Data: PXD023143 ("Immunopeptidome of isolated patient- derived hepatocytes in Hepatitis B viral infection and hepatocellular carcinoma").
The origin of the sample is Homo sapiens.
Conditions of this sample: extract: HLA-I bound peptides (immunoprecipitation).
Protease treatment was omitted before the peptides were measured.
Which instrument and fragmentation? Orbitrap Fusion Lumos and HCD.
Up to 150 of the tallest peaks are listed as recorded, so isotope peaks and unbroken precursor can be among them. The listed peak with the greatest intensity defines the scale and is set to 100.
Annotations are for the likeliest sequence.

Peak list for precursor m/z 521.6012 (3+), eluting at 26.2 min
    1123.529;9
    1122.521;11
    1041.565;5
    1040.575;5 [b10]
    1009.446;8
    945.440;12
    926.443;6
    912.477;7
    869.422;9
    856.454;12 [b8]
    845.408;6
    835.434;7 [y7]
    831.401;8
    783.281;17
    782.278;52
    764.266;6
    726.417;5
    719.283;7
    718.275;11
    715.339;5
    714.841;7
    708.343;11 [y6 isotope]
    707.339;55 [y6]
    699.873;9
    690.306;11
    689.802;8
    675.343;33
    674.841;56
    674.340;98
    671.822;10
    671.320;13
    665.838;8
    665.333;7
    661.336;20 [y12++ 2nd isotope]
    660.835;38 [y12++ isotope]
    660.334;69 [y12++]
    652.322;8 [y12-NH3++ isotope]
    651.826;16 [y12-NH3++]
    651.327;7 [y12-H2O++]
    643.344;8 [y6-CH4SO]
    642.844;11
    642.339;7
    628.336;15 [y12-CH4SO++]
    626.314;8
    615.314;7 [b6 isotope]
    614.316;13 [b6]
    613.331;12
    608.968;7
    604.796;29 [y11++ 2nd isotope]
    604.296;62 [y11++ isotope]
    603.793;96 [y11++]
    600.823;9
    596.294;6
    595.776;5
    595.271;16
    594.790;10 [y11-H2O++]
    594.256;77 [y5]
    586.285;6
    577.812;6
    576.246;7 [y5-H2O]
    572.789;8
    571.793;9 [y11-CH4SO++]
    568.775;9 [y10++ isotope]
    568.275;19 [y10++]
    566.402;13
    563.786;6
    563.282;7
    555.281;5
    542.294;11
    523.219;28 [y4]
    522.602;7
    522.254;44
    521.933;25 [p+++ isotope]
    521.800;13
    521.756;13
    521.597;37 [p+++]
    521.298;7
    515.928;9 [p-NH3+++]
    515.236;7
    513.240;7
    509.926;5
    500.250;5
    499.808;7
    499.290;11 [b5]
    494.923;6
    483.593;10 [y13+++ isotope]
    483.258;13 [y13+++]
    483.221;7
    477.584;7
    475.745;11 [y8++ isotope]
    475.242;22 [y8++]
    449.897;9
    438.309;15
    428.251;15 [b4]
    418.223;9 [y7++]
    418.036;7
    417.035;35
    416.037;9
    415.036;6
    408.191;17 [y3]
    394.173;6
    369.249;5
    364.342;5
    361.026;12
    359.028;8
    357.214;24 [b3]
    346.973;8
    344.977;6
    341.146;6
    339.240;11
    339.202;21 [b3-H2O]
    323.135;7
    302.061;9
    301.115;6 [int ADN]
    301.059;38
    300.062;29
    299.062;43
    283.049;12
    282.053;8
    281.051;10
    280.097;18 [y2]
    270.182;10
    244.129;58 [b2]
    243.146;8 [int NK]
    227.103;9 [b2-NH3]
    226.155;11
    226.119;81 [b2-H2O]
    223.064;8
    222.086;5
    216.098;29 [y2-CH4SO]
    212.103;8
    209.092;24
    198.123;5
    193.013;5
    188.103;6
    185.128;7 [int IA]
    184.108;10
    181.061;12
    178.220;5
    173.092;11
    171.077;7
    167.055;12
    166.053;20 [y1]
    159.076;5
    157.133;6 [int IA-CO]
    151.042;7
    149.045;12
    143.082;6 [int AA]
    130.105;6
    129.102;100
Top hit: DKIAADNKLADKNM(+15.99) - confident, 99%
Formula: C64H111N19O24S; Theoretical neutral mass: 1561.7770 Da; Share of listed intensity explained: 46%; Cleavages seen: 13 of 13; Protein: Immunoglobulin G-binding protein A (spa, P38507); Position in protein: 435-448; Organism: Staphylococcus aureus; Neutral mass: 1561.782 Da